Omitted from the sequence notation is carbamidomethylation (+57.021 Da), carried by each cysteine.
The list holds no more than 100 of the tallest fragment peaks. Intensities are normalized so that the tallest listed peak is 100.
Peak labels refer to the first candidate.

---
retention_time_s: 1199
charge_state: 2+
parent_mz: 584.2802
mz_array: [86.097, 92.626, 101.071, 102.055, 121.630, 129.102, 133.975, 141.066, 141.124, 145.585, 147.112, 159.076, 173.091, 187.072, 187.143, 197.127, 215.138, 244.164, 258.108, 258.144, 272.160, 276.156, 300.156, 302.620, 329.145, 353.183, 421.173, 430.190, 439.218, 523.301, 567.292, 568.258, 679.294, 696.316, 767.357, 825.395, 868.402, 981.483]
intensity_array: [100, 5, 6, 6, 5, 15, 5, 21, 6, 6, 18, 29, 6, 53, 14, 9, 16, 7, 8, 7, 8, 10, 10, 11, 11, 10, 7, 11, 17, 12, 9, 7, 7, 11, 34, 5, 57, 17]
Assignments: 147.112 (y1 +K) | 276.156 (y2 +E) | 439.218 (y3 +Y) | 568.258 (y4 +E) | 696.316 (y5 +Q) | 767.357 (y6 +A) | 868.402 (y7 +T) | 981.483 (y8 +I) | 187.072 (b2 +GE) | 300.156 (b3 +I) | 129.102 (y1-H2O) | 258.144 (y2-H2O) | 679.294 (y5-NH3) | 159.076 (a2) | 272.160 (a3) | 173.091 (internal TA) | 187.143 (internal IT-CO) | 197.127 (internal IT-H2O) | 215.138 (internal IT) | 258.108 (internal QE) | 329.145 (internal AQE) | 421.173 (internal QEY) | 430.190 (internal TAQE) | 86.097 (imm. L/I) | 101.071 (imm. Q) | 102.055 (imm. E)
What it could be:
- GEITAQEYEK 0.99
Chemical formula: C50H78N12O20 | Error: +0.3 ppm | Matched intensity: 83% | Bond coverage: 8 of 9 | Organism: Aspergillus brasiliensis

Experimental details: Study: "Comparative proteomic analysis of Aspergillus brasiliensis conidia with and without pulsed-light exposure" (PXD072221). The sample originates from Aspergillus brasiliensis CBS 101740. Sample details: strain: CBS 101740; material: conidia; treatment: pulsed light; dose: 1.24 J/cm2. The protease here was trypsin. The mass spectrometer was Q Exactive HF.